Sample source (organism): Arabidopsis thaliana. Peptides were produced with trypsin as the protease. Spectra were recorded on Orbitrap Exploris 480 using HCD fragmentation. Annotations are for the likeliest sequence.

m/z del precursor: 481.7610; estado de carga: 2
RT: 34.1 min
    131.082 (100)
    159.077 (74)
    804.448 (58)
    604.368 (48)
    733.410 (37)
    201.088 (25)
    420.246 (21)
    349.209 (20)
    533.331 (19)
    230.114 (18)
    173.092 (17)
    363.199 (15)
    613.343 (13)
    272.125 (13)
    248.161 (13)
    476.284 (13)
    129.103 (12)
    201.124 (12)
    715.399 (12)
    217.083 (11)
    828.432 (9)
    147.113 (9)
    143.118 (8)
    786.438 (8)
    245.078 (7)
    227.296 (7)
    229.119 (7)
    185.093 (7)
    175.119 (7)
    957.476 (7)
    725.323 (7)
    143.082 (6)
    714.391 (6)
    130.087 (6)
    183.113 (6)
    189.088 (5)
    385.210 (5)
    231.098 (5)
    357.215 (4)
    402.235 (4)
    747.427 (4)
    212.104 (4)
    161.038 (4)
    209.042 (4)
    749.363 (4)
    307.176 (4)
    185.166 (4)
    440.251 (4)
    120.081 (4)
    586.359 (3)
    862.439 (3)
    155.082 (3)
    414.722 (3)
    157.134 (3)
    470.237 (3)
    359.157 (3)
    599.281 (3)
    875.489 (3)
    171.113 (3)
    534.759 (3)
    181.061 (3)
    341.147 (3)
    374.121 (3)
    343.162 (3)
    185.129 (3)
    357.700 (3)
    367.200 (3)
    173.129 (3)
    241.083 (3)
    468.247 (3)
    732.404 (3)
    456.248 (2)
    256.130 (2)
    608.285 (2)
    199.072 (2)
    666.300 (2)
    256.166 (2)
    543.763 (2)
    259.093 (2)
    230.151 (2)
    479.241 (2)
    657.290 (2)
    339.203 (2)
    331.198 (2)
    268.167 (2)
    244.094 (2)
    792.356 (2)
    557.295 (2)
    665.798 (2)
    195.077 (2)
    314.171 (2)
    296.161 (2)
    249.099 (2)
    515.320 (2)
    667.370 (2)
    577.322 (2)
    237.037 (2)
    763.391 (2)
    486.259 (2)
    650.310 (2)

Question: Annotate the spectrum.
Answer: 129.103 = y1-H2O; 130.087 = y1-NH3; 131.082 = a2; 143.082 = int. AA; 147.113 = y1; 155.082 = int. AT-H2O; 157.134 = int. AL-CO; 159.077 = b2; 173.092 = int. AT; 185.129 = int. AL; 201.088 = int. AE; 212.104 = b3-H2O; 230.114 = b3; 230.151 = y2-H2O; 248.161 = y2; 256.166 = int. ALA; 272.125 = int. AAE; 296.161 = int. EAL-H2O; 314.171 = int. EAL; 331.198 = y3-H2O; 341.147 = b4-H2O; 343.162 = int. AAEA; 349.209 = y3; 357.215 = int. ALAT; 359.157 = b4; 385.210 = int. AEAL; 402.235 = y4-H2O; 420.246 = y4; 515.320 = y5-H2O; 533.331 = y5; 586.359 = y6-H2O; 604.368 = y6; 715.399 = y7-H2O; 733.410 = y7; 786.438 = y8-H2O; 804.448 = y8; 875.489 = y9

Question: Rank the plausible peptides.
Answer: SAAEALATTK [99%]

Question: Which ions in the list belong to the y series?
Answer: y1, y2, y3, y4, y5, y6, y7, y8 and y9.